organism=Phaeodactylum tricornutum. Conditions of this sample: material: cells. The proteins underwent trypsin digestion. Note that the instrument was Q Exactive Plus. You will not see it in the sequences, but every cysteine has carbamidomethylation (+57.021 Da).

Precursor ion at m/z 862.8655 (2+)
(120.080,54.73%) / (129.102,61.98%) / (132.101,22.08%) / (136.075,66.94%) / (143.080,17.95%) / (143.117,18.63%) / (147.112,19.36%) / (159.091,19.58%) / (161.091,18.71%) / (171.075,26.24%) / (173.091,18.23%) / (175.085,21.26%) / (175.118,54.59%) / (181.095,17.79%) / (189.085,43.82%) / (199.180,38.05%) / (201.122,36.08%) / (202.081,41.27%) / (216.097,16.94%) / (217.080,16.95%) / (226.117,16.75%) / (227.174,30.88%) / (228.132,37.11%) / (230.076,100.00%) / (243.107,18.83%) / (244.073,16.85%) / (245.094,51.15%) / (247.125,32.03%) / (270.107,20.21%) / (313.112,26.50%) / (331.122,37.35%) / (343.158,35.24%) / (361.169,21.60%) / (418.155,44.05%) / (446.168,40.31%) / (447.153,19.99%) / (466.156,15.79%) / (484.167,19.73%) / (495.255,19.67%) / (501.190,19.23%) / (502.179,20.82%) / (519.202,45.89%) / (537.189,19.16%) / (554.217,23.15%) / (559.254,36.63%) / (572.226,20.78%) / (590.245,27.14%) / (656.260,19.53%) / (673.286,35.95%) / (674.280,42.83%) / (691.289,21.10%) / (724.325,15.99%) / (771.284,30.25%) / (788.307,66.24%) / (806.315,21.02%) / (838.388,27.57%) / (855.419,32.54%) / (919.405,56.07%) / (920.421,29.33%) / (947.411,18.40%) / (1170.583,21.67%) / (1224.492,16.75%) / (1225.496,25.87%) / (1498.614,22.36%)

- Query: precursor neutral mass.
  Mass (neutral) 1723.716 Da, computed as (m/z − 1.00728) × 2.

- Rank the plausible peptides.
  1) STNDTATDPM(ox)SNLNDL (0.99)

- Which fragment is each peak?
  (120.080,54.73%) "n/a" / (129.102,61.98%) "n/a" / (132.101,22.08%) "y1" / (136.075,66.94%) "n/a" / (143.080,17.95%) "n/a" / (143.117,18.63%) "n/a" / (147.112,19.36%) "n/a" / (159.091,19.58%) "n/a" / (161.091,18.71%) "a2" / (171.075,26.24%) "b2-H2O" / (173.091,18.23%) "n/a" / (175.085,21.26%) "n/a" / (175.118,54.59%) "n/a" / (181.095,17.79%) "n/a" / (189.085,43.82%) "b2" / (199.180,38.05%) "n/a" / (201.122,36.08%) "n/a" / (202.081,41.27%) "n/a" / (216.097,16.94%) "n/a" / (217.080,16.95%) "n/a" / (226.117,16.75%) "n/a" / (227.174,30.88%) "n/a" / (228.132,37.11%) "n/a" / (230.076,100.00%) "n/a" / (243.107,18.83%) "n/a" / (244.073,16.85%) "n/a" / (245.094,51.15%) "n/a" / (247.125,32.03%) "y2" / (270.107,20.21%) "n/a" / (313.112,26.50%) "int(TND-H2O)" / (331.122,37.35%) "int(TND)" / (343.158,35.24%) "y3-H2O" / (361.169,21.60%) "y3" / (418.155,44.05%) "b4" / (446.168,40.31%) "int(PM(ox)SN)" / (447.153,19.99%) "int(DPM(ox)S)" / (466.156,15.79%) "n/a" / (484.167,19.73%) "n/a" / (495.255,19.67%) "n/a" / (501.190,19.23%) "b5-H2O" / (502.179,20.82%) "b5-NH3" / (519.202,45.89%) "b5" / (537.189,19.16%) "n/a" / (554.217,23.15%) "n/a" / (559.254,36.63%) "int(PM(ox)SNL)" / (572.226,20.78%) "b6-H2O" / (590.245,27.14%) "b6" / (656.260,19.53%) "n/a" / (673.286,35.95%) "b7-H2O" / (674.280,42.83%) "n/a" / (691.289,21.10%) "b7" / (724.325,15.99%) "n/a" / (771.284,30.25%) "n/a" / (788.307,66.24%) "b8-H2O" / (806.315,21.02%) "b8" / (838.388,27.57%) "n/a" / (855.419,32.54%) "y8-CH4SO" / (919.405,56.07%) "y8" / (920.421,29.33%) "n/a" / (947.411,18.40%) "n/a" / (1170.583,21.67%) "n/a" / (1224.492,16.75%) "n/a" / (1225.496,25.87%) "n/a" / (1498.614,22.36%) "n/a"

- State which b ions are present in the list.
  b2, b4, b5, b6, b7 and b8.

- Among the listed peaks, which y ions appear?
  y1, y2, y3 and y8.

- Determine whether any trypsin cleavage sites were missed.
  Count: 0.